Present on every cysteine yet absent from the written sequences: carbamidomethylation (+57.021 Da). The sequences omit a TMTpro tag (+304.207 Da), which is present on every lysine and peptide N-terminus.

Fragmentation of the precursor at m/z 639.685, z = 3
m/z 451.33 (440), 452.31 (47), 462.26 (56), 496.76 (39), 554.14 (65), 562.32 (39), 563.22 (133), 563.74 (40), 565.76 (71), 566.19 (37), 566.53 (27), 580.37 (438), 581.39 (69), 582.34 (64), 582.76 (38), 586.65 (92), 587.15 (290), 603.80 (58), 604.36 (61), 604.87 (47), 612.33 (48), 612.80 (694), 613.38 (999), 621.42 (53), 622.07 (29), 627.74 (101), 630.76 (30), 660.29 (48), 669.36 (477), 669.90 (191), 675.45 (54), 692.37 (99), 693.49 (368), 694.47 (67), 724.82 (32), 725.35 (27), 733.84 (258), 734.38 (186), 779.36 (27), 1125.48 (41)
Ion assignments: 451.33 -> y1 +K, 580.37 -> y2 +E, 693.49 -> y3 +L, 613.38 -> y9++, 621.42 -> b4, 779.36 -> b6 +AS, 462.26 -> b8++ +GS, 1125.48 -> b10 +SD, 563.22 -> b10++, 612.80 -> b11++ +V, 669.36 -> b12++ +L, 733.84 -> b13++ +E, 562.32 -> y2-H2O, 675.45 -> y3-H2O, 496.76 -> b9-H2O++, 692.37 -> b5 or y11++, 452.31 -> y1 isotope, 581.39 -> y2 isotope, 694.47 -> y3 isotope
Match: AASSASGSSDVLEK
Conf.: secure
Not ruled out: none close
Theoretical neutral mass: 1916.0348 Da; Backbone bonds with an ion: 8 of 13; Source protein: Anthranilate phosphoribosyltransferase (trpD, A0A291Q5S6); Organism: Streptomyces formicae; Neutral mass: 1916.033 Da; Residues whose order the peaks leave open: A1-S4, G7-S8, S9-D10

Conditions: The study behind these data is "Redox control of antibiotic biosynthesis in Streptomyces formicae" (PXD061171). The sample derives from Streptomyces formicae. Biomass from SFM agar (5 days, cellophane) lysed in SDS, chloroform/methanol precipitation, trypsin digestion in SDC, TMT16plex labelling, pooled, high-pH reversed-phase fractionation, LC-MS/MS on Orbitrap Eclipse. The sample: material: whole-cell biomass; medium: SFM agar; time: 5 days growth. For digestion, trypsin was used. Acquired on Orbitrap Eclipse with CID. Fragment masses are of low resolution, good to about 0.5 m/z.